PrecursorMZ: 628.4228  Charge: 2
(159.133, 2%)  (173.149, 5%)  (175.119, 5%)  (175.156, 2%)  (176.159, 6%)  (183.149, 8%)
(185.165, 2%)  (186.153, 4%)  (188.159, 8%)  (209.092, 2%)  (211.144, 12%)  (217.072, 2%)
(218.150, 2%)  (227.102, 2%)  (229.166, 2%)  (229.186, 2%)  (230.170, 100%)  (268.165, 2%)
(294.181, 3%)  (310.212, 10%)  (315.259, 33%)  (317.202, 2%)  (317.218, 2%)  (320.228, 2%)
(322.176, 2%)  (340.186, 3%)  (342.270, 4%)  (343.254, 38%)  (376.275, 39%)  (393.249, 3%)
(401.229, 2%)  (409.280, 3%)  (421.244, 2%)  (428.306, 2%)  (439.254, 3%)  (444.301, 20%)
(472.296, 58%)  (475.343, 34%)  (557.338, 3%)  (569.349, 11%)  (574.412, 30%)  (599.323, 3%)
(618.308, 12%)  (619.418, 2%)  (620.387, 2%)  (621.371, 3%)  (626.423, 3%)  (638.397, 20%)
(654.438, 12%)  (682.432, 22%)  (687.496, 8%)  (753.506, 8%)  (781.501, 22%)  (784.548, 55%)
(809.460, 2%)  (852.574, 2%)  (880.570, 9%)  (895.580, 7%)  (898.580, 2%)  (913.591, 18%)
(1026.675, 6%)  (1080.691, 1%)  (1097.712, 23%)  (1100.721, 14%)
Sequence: [+229.1629]-IEPIVVK[+229.1629] (confidence 0.99)
Modifications: a TMT 6/10/11-plex tag on the N-terminus and a TMT 6/10/11-plex tag on K7
Elemental formula: C54[13C]8H108N10[15N]2O14
Share of listed intensity explained: 78%
Bonds covered: 6 of 6
Measured neutral mass: 1254.831 Da
Assignments:
intact tag	230.170
b2	472.296
y5	784.548
y1	376.275
b1	343.254
y2	475.343
a1	315.259
y3	574.412
b4	682.432
b5	781.501
a2	444.301
y6	913.591
a4	654.438
internal PI	211.144
b3	569.349
internal PIV	310.212
b6	880.570
internal PI-CO	183.149
a5	753.506
y4	687.496
y6-H2O	895.580
internal EPIV	439.254
internal EPI	340.186
internal PIVV	409.280
precursor-H2O^2+	619.418
a6	852.574
internal EP-H2O	209.092
internal EPI-H2O	322.176
internal EP	227.102

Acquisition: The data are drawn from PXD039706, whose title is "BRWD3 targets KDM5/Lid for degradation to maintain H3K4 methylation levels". The sample was sourced from Drosophila melanogaster. Recorded for this sample: material: embryos; time: 18-24 h after egg laying; extract: anti-HA immunoprecipitation; mixed conditions: BRWD3-HA IP and Oregon-R control IP, 3 replicates each. Proteins were digested with trypsin. The instrument in this experiment was Orbitrap Fusion; ions were fragmented by HCD.